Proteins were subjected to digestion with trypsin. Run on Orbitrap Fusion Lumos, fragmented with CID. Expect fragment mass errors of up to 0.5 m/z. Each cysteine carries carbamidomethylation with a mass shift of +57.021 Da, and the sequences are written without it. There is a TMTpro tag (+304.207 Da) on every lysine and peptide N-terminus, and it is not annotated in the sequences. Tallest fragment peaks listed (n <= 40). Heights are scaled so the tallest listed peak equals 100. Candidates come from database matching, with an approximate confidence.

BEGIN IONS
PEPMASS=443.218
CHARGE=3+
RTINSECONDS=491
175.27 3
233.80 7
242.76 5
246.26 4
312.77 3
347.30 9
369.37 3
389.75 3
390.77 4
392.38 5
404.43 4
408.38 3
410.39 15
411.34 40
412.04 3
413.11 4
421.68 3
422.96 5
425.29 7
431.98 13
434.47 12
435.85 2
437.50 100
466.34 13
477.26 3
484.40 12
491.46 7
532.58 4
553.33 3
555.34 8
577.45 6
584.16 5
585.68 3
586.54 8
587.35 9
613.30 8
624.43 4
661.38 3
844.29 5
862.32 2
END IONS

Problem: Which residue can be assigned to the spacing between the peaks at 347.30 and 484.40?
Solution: The spacing comes out at 137.10. That corresponds to histidine (H), residue mass 137.06.

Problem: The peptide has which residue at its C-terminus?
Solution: Arginine [R].

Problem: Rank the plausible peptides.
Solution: SYCEHTAR (confidence 99%)

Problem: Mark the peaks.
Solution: y1 = 175.27 | y2 = 246.26 | y3 = 347.30 | y4 = 484.40 | y4^2+ = 242.76 | y5 = 613.30 | b1 = 392.38 | b2 = 555.34 | b4^2+ = 422.96 | b5^2+ = 491.46 | b7^2+ = 577.45 | y4-H2O = 466.34 | prec-H2O^3+ = 437.50

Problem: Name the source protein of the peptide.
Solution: Transcription initiation factor TFIID subunit 8 (TAF8, Q7Z7C8), residues 78 to 85.